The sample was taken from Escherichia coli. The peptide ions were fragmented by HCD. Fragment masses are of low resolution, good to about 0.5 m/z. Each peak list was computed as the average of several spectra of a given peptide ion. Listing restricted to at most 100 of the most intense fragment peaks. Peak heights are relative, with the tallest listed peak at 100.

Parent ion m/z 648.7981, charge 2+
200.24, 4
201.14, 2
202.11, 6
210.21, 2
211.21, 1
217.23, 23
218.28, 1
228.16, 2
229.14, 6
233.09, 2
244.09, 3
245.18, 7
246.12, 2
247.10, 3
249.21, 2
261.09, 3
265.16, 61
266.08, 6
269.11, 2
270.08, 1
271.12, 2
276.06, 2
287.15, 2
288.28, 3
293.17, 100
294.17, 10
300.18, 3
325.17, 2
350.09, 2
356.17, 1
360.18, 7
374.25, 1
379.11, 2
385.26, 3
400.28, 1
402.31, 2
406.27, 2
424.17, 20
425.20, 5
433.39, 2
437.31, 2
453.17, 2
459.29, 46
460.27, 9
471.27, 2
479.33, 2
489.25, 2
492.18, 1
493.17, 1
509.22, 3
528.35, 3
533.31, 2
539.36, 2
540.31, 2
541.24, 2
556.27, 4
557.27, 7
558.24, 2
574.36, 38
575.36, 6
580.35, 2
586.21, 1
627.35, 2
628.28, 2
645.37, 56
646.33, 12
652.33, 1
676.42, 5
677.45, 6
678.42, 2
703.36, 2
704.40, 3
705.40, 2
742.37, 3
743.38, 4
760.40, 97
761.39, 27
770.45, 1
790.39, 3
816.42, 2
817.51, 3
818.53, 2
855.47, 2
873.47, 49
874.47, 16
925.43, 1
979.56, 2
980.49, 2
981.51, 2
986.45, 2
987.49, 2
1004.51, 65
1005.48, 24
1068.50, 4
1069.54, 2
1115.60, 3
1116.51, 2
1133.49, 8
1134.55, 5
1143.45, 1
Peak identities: 288.28 is y2, 459.29 is y4, 574.36 is y5, 645.37 is y6, 760.40 is y7, 873.47 is y8, 1004.51 is y9, 1133.49 is y10, 293.17 is b2, 424.17 is b3, 271.12 is y2-NH3, 385.26 is y3-NH3, 556.27 is y5-H2O, 557.27 is y5-NH3, 742.37 is y7-H2O, 743.38 is y7-NH3, 987.49 is y9-NH3, 1115.60 is y10-H2O, 406.27 is b3-H2O, 265.16 is a2, 509.22 is a4, 425.20 is b3 isotope, 460.27 is y4 isotope, 558.24 is y5-NH3 isotope, 575.36 is y5 isotope, 646.33 is y6 isotope, 761.39 is y7 isotope, 874.47 is y8 isotope, 1005.48 is y9 isotope, 1134.55 is y10 isotope
Best candidate: YEMIDAN(+0.98)GNLR (prob. 0.95)
PTMs: deamidation on N7; Formula: C54H85N15O20S; Intensity explained: 77%; Bond coverage: 8 of 10; Order not fixed by the main ion series: G8-N9, L10-R11